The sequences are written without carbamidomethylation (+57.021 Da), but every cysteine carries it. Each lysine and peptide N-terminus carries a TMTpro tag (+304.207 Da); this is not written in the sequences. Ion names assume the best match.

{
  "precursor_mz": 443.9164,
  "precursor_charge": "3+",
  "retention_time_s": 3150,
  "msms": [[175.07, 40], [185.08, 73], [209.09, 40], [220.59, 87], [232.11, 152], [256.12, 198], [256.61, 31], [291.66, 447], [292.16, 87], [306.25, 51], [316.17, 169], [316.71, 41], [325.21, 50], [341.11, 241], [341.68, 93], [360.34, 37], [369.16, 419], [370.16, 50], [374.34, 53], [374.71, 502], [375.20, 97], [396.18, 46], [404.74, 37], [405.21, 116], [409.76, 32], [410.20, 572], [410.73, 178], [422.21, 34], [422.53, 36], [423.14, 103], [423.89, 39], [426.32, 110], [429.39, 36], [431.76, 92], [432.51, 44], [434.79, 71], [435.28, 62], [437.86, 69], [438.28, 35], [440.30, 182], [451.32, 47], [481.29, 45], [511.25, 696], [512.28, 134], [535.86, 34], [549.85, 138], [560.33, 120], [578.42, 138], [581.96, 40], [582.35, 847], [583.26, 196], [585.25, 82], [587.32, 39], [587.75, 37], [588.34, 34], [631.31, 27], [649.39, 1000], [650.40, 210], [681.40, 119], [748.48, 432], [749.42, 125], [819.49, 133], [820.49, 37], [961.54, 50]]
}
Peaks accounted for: 175.07 [y1 +R]; 232.11 [y2 +G]; 369.16 [y3 +H]; 185.08 [y3^2+]; 440.30 [y4 +A]; 220.59 [y4^2+]; 511.25 [y5 +A]; 256.12 [y5^2+]; 582.35 [y6 +A]; 291.66 [y6^2+]; 681.40 [y7 +V]; 341.11 [y7^2+]; 649.39 [b3 +WSA]; 748.48 [b4 +V]; 374.71 [b4^2+]; 819.49 [b5 +A]; 410.20 [b5^2+]; 961.54 [b7 +AA]; 481.29 [b7^2+]; 549.85 [b8^2+ +H]; 422.21 [y4-H2O]; 423.14 [y4-NH3]; 560.33 [b2-H2O]; 631.31 [b3-H2O]; 578.42 [b2 or b9^2+]; 370.16 [y3 isotope]; 512.28 [y5 isotope]; 583.26 [y6 isotope]; 650.40 [b3 isotope]; 749.42 [b4 isotope]; 820.49 [b5 isotope]
Match: WSAVAAAHGR (99%)
Mods: only the fixed ones | Chemical formula: C53[13C]7H93N17[15N]2O15 | Theoretical neutral mass: 1328.7274 Da | Mass error: -0.0 ppm | Share of listed intensity explained: 79% | Bonds covered: 7 of 9 | Residues the ladder does not order: W1-A3

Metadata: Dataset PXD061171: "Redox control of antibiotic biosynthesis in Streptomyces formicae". This sample is of Streptomyces formicae origin. Experimental condition: material: whole-cell biomass; medium: SFM agar; time: 5 days growth. Digestion protease: trypsin. Fragment spectra were generated by CID and measured on Orbitrap Eclipse. Fragments were measured at unit resolution, so match them within 0.5 m/z.